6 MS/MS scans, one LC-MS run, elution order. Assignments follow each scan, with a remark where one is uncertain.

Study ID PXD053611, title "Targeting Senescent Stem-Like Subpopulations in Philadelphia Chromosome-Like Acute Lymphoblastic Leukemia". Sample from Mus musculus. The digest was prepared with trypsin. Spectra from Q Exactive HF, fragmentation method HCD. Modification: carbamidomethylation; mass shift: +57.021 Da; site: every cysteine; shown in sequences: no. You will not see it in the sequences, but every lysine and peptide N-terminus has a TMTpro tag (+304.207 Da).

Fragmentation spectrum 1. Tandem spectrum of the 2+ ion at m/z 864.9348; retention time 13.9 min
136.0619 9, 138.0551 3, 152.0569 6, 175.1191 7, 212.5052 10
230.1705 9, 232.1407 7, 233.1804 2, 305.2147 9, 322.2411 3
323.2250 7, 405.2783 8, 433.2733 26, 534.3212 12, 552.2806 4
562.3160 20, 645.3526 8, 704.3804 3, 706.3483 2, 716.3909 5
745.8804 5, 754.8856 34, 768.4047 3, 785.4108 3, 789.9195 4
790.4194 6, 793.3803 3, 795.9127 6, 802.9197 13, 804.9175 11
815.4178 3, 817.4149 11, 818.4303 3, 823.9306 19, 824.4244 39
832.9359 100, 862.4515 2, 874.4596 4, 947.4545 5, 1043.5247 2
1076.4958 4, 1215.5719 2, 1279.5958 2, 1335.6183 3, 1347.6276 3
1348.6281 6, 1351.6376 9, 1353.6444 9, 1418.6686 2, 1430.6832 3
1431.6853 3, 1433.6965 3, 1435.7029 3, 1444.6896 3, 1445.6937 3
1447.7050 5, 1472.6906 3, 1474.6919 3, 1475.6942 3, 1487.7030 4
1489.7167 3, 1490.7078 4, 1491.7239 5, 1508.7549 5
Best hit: QEM(+15.99)ASASSSQR(+14.02)GR [85%]
Error: +0.3 ppm
From protein: Heterogeneous nuclear ribonucleoprotein A1 (Hnrnpa1, P49312)
Observed mass: 1727.855 Da
Marked peaks: {"y1": 175.1191, "y2": 232.1407, "cleaved tag": 305.2147, "a1": 405.2783, "b1": 433.2733, "a2": 534.3212, "b2": 562.3160, "b3-64": 645.3526, "y6": 704.3804, "b4-64": 716.3909, "parent-64^2": 832.9359, "y8": 862.4515, "b6-64": 874.4596}

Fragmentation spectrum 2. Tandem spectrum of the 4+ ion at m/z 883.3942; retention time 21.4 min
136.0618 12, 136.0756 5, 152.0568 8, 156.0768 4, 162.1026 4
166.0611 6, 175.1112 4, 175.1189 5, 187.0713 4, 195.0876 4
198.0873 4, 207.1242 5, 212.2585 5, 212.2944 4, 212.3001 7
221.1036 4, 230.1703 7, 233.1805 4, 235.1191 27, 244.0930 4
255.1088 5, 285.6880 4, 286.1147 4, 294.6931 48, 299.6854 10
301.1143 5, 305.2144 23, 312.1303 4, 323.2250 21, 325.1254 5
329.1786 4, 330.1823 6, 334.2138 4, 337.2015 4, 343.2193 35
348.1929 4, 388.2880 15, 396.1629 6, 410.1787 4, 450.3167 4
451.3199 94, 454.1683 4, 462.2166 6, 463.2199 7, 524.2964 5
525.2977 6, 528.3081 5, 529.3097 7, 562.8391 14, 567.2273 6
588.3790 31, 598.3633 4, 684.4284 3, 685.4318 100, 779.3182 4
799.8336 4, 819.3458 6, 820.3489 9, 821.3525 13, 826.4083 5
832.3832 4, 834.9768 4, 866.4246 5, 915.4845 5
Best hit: TENAGDQHGGGGGGGS(+79.97)GAAGGGGGENYDDPHK as its M+2 isotope [35%]; T(+79.97)ENAGDQHGGGGGGGSGAAGGGGGENYDDPHK as its M+2 isotope [20%]
Observed mass: 3529.548 Da (M+2 peak)
Marked peaks, taking the likeliest candidate: {"immonium Y": 136.0756, "internal-GE": 187.0713, "internal-HG": 195.0876, "internal-PH-28": 207.1242, "internal-PH": 235.1191, "internal-EN": 244.0930, "y2^2": 294.6931, "internal-GDQ": 301.1143, "cleaved tag": 305.2144, "y3^2": 343.2193, "y1": 451.3199, "y2": 588.3790, "y3": 685.4318, "y5": 915.4845}

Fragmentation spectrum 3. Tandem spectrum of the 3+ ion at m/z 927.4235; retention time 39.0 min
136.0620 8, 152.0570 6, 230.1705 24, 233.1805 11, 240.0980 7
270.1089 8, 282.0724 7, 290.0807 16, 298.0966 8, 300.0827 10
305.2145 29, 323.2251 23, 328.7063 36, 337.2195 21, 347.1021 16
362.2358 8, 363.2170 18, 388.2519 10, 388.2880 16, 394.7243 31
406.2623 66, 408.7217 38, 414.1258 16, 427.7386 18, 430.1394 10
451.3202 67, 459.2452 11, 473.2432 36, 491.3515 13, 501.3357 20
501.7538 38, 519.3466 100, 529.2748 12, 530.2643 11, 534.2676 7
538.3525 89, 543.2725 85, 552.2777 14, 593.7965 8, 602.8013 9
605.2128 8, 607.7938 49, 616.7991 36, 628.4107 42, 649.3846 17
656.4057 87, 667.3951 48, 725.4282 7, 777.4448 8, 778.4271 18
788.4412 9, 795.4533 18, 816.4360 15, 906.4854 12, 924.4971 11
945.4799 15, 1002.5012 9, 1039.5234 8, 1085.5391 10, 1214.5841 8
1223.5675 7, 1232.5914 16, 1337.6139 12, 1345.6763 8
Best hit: no peptide assigned
Observed mass: 2779.249 Da

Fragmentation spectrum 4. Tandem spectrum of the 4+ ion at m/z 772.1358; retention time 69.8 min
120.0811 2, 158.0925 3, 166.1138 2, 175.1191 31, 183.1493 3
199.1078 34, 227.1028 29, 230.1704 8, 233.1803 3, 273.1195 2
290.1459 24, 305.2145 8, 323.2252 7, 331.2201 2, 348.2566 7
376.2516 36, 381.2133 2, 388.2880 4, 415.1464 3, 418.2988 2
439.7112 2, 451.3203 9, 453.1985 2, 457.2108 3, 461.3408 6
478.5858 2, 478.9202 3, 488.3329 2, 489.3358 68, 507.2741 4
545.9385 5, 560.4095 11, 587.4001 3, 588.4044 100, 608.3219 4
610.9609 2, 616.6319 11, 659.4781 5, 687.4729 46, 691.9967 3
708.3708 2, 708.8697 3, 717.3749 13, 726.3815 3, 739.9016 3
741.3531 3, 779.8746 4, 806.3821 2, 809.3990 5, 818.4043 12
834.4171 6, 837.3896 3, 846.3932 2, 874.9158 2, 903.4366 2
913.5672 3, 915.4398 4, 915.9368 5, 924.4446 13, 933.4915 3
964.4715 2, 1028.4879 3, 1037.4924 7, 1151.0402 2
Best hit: ALVVPEPEPDSDS(+79.97)NQERKDDR as its M+1 isotope [75%]; ALVVPEPEPDS(+79.97)DSNQERKDDR as its M+1 isotope [25%]
From protein: E3 ubiquitin-protein ligase BRE1A (Rnf20, Q5DTM8)
Observed mass: 3084.514 Da (M+1 peak)
Marked peaks, taking the likeliest candidate: {"y1-17": 158.0925, "y1": 175.1191, "internal-PE-28": 199.1078, "internal-PE": 227.1028, "y2-17": 273.1195, "y2": 290.1459, "cleaved tag": 305.2145, "a1": 348.2566, "b1": 376.2516, "internal-PDSD": 415.1464, "internal-PEPE": 453.1985, "a2": 461.3408, "b2": 489.3358, "a3": 560.4095, "b3": 588.4044, "a4": 659.4781, "b4": 687.4729, "y9-98^2": 717.3749, "y11-98^2": 818.4043, "b6": 913.5672, "y13-98^2": 924.4446, "y15-98^2": 1037.4924}

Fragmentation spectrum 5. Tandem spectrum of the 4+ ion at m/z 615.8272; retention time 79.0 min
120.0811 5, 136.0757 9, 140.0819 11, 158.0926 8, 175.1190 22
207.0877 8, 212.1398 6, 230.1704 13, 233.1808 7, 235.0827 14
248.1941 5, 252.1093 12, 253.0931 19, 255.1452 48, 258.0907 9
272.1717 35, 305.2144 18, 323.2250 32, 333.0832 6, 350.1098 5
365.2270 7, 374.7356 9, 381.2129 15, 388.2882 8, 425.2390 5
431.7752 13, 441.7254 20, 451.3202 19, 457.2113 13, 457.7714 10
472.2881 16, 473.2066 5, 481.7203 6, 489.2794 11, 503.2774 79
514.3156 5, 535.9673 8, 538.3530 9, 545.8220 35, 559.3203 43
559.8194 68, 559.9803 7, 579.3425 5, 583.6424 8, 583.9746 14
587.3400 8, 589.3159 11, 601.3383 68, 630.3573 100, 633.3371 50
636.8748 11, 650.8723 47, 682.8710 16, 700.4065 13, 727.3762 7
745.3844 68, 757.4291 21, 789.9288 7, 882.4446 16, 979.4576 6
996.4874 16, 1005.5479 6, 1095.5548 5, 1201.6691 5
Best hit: RLSSPCIM(+15.99)VVNHDASSIPR as its M+1 isotope [99%]
From protein: RNA cytosine C(5)-methyltransferase NSUN2 (Nsun2, Q1HFZ0)
Observed mass: 2459.280 Da (M+1 peak)
Marked peaks: {"y1-17": 158.0926, "y1": 175.1190, "internal-NH": 252.1093, "internal-HD": 253.0931, "y2-17": 255.1452, "internal-PC": 258.0907, "y2": 272.1717, "cleaved tag": 305.2144, "b4^2": 374.7356, "y8^2": 441.7254, "y4": 472.2881, "b6^2": 503.2774, "y5": 559.3203, "b7^2": 559.8194, "y6": 630.3573, "b8^2": 633.3371, "b9^2": 682.8710, "y7-18": 727.3762, "y7": 745.3844, "y8": 882.4446, "y9-17": 979.4576, "y9": 996.4874, "b6": 1005.5479, "y10": 1095.5548, "b8-64": 1201.6691}

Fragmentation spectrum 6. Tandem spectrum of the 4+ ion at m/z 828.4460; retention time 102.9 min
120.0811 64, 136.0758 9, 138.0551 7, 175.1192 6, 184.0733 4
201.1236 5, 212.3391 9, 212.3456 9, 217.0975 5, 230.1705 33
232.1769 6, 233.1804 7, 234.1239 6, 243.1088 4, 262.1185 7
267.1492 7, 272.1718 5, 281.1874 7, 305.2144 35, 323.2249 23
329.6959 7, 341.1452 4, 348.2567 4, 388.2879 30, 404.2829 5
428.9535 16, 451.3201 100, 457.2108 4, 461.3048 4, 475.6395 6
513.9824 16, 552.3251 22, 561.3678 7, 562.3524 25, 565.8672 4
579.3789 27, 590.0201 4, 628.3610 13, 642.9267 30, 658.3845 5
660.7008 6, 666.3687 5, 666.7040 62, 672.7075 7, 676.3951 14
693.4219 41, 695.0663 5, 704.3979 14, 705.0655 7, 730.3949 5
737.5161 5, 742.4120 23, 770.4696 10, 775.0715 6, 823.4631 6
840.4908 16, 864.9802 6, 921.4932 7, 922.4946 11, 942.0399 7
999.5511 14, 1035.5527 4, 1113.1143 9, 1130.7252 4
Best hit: KKDAS(+79.97)DDLDDLNFFNQK as its M+1 isotope [99%]
From protein: Eukaryotic translation initiation factor 2 subunit 2 (Eif2s2, Q99L45)
Observed mass: 3309.755 Da (M+1 peak)
Marked peaks: {"immonium F": 120.0811, "internal-NF-28": 234.1239, "internal-NQ": 243.1088, "internal-NF": 262.1185, "cleaved tag": 305.2144, "b3^3": 428.9535, "y1": 451.3201, "y2-18": 561.3678, "y2-17": 562.3524, "y2": 579.3789, "b3^2": 642.9267, "y3-17": 676.3951, "y3": 693.4219, "b1": 737.5161, "b6-98^2": 770.4696, "b12^3": 775.0715, "y4-17": 823.4631, "y4": 840.4908, "b9-98^2": 942.0399, "b10-98^2": 999.5511, "b12-98^2": 1113.1143}